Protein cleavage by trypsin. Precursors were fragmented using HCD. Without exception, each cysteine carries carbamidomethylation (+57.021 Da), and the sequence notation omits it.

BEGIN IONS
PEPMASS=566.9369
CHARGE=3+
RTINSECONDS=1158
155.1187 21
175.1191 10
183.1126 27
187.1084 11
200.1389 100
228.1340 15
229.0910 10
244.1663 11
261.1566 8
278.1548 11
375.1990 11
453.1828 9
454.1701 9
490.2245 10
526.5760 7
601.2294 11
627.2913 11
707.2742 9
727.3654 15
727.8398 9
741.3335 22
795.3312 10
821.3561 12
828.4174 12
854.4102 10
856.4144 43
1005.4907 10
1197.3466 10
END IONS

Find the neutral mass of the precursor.
Neutral mass: 1697.789 Da; formula: (m/z − 1.00728) × 3.

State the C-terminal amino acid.
The residue is lysine (K).

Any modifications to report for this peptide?
Nope.

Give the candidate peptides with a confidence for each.
NIQNNNFINHDNNK (prob. 0.99)

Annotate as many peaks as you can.
261.16  y2
375.20  y3
490.22  y4
627.29  y5
741.33  y6
854.41  y7
228.13  b2
200.14  a2

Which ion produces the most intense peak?
The ion a2 accounts for m/z 200.1389: the first 2 residues (NI), charge 1+, minus CO.

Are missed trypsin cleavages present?
No missed sites.

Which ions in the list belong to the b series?
b2.

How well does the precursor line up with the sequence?
The expected m/z is 566.9363, making the error +1.1 ppm.